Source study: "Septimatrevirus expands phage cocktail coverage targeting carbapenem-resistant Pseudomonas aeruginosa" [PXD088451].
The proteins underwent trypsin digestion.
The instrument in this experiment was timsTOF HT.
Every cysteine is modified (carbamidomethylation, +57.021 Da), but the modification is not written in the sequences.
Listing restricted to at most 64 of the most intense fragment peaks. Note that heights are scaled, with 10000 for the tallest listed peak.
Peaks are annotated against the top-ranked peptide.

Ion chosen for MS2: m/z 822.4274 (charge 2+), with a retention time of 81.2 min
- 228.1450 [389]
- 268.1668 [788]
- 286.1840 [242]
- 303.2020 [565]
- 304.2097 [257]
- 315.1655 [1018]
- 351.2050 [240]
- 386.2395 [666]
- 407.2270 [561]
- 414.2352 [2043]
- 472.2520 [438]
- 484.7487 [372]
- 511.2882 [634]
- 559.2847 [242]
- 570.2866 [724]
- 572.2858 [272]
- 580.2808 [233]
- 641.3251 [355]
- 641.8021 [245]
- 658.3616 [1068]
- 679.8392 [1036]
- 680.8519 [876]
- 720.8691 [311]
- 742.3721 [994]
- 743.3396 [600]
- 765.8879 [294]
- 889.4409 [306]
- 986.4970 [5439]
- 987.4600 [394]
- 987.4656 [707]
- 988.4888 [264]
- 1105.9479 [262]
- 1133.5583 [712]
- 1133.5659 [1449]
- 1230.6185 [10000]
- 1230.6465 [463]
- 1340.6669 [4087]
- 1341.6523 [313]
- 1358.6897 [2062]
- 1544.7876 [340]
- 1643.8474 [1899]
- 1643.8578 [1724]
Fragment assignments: b3-H2O = 268.1668 | int(SVQ) = 315.1655 | a4 = 386.2395 | y3 = 407.2270 | b4 = 414.2352 | int(VQPF) = 472.2520 | y8-H2O++ = 484.7487 | b5 = 511.2882 | y4 = 570.2866 | y5 = 641.3251 | b6 = 658.3616 | y11++ = 679.8392 | y12-NH3++ = 720.8691 | y6 = 742.3721 | int(PFTAYY) = 743.3396 | y7 = 889.4409 | y8 = 986.4970 | y9 = 1133.5659 | y10 = 1230.6185 | y11-H2O = 1340.6669 | y11-NH3 = 1341.6523 | y11 = 1358.6897 | y13 = 1544.7876 | p = 1643.8474
Candidate sequences:
* VSVQPFPFTAYYPK: firm
Modifications: none | Molecular formula: C82H114N16O20 | Monoisotopic mass: 1642.8395 Da | Share of listed intensity explained: 82% | Bonds covered: 10 of 13 | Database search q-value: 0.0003 | Stretches of unproven order: S2-V3, Y12-K14